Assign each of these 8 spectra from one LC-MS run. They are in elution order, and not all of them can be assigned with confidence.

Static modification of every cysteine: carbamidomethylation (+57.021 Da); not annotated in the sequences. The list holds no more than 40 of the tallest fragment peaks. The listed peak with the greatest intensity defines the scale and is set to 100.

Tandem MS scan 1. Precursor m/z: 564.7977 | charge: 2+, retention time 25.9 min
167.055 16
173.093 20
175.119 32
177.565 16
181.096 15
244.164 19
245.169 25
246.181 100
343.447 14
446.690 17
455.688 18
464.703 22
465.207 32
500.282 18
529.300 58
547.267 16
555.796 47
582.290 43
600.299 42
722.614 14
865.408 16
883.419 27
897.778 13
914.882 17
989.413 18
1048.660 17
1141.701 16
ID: EAGDKVPADVK
ID confidence: good
Chemical formula: C48H81N13O18
Explained intensity: 52%
Precursor neutral mass: 1127.581 Da
Fragment assignments: 246.18 y_2 | 529.30 y_5 | 500.28 y_10^2 | 600.30 b_6 | 883.42 b_9 | 582.29 b_6-18 | 865.41 b_9-18 | 173.09 a_2 | 555.80 precursor-18^2

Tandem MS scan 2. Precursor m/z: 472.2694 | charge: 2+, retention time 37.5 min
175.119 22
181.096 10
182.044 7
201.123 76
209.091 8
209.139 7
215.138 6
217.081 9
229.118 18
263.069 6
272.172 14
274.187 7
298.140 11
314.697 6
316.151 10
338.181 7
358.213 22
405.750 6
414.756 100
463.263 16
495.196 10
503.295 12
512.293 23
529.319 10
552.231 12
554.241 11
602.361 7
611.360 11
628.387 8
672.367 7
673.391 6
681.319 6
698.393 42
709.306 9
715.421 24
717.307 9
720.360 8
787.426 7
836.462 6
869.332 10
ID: DLSVTRPR
ID confidence: firm
Chemical formula: C39H70N14O13
Explained intensity: 70%
Precursor neutral mass: 942.524 Da
Fragment assignments: 175.12 y_1 | 272.17 y_2 | 529.32 y_4 | 628.39 y_5 | 314.70 y_5^2 | 715.42 y_6 | 358.21 y_6^2 | 414.76 y_7^2 | 229.12 b_2 | 316.15 b_3 | 672.37 b_6 | 512.29 y_4-17 | 611.36 y_5-17 | 698.39 y_6-17 | 405.75 y_7-18^2 | 298.14 b_3-18 | 201.12 a_2 | 463.26 precursor-18^2

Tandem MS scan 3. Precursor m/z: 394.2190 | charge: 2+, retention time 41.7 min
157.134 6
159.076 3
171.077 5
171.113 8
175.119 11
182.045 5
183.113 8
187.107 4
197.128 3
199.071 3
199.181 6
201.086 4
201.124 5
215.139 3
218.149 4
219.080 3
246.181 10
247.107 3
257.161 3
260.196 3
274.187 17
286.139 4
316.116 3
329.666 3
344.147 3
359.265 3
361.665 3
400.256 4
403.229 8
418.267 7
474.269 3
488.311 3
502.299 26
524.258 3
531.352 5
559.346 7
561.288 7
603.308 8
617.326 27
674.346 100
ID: IGDVEVR
ID confidence: firm
Chemical formula: C33H58N10O12
Explained intensity: 61%
Precursor neutral mass: 786.423 Da
Fragment assignments: 175.12 y_1 | 274.19 y_2 | 403.23 y_3 | 502.30 y_4 | 617.33 y_5 | 674.35 y_6 | 171.11 b_2 | 286.14 b_3 | 257.16 y_2-17 | 344.15 DVE internal

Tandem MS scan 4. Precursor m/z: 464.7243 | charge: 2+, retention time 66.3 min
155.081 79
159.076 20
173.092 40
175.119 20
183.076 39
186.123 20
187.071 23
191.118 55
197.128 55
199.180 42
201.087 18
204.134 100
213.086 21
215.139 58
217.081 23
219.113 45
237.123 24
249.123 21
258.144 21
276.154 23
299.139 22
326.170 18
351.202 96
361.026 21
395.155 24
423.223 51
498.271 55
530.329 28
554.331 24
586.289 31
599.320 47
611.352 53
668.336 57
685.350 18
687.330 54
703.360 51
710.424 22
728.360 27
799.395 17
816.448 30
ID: EAETFFGK
ID confidence: firm
Chemical formula: C43H61N9O14
Explained intensity: 31%
Precursor neutral mass: 927.434 Da
Fragment assignments: 204.13 y_2 | 351.20 y_3 | 498.27 y_4 | 599.32 y_5 | 728.36 y_6 | 799.40 y_7 | 201.09 b_2 | 186.12 y_2-18 | 183.08 b_2-18 | 173.09 a_2

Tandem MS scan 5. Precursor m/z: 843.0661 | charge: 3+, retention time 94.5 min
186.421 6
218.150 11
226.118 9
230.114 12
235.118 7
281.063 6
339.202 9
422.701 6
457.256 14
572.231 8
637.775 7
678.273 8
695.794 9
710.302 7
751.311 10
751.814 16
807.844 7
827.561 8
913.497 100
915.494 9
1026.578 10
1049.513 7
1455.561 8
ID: HKDLEEM(ox)EDETQLPQLEVEAK
ID confidence: tentative
Precursor neutral mass: 2526.176 Da
Fragment assignments: 218.15 y_2 | 913.50 y_8 | 457.26 y_8^2 | 1026.58 y_9 | 572.23 b_9^2 | 751.31 b_12^2 | 807.84 b_13^2 | 678.27 b_11-18^2 | 226.12 PQ internal | 230.11 TQ internal | 339.20 QLP internal | 751.81 b_12^2 13C

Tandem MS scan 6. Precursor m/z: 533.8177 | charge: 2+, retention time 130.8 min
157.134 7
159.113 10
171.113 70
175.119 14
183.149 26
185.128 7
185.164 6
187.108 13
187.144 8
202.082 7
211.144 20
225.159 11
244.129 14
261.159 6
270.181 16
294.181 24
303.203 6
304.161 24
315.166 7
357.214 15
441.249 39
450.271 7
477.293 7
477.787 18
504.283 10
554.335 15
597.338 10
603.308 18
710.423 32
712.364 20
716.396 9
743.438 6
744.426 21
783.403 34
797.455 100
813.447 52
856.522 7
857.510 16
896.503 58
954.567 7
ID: GLVSGVIFFK
ID confidence: firm
Chemical formula: C53H83N11O12
Explained intensity: 41%
Precursor neutral mass: 1065.621 Da
Fragment assignments: 294.18 y_2 | 441.25 y_3 | 554.34 y_4 | 710.42 y_6 | 797.46 y_7 | 171.11 b_2 | 270.18 b_3 | 357.21 b_4 | 244.13 VSG internal
Probable co-eluting peptide: AVLADFFGVK (2+), giving 303.20 y_3 | 450.27 y_4 | 597.34 y_5 | 712.36 y_6 | 783.40 y_7

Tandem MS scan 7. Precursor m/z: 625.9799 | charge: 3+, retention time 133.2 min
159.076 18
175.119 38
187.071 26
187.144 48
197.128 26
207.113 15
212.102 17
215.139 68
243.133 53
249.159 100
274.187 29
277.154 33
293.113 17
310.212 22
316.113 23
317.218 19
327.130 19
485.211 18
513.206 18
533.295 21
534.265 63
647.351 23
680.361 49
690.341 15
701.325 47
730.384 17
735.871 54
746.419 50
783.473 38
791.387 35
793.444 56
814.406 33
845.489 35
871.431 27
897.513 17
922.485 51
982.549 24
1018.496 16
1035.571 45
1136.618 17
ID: LYEPDFEHVVIPFDR
ID confidence: firm
Chemical formula: C89H126N20O25
Explained intensity: 36%
Precursor neutral mass: 1874.918 Da
Fragment assignments: 175.12 y_1 | 534.27 y_4 | 647.35 y_5 | 746.42 y_6 | 845.49 y_7 | 982.55 y_8 | 735.87 y_12^2 | 277.15 b_2 | 791.39 y_13-18^2 | 249.16 a_2 | 310.21 VIP internal

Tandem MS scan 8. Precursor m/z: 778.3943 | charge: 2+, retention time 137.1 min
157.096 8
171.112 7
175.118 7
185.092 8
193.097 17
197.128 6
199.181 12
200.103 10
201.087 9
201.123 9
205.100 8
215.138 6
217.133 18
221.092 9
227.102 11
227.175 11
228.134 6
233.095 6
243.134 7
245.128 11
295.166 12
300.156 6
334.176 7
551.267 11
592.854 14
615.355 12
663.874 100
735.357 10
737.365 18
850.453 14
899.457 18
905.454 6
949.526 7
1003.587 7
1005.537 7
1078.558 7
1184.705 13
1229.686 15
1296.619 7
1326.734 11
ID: IIYNACIGVEAGYL
ID confidence: good
Chemical formula: C71H110N16O21S
Explained intensity: 12%
Precursor neutral mass: 1554.774 Da
Fragment assignments: 295.17 y_2 | 227.18 b_2 | 735.36 b_6 | 905.45 b_8 | 334.18 y_3-18 | 199.18 a_2

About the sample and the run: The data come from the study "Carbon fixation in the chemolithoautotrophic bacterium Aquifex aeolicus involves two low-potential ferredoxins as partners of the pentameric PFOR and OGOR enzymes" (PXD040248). The sample was prepared from Aquifex aeolicus. Digestion protease: trypsin. The fragmentation method was HCD, and the measurements were made on Q Exactive.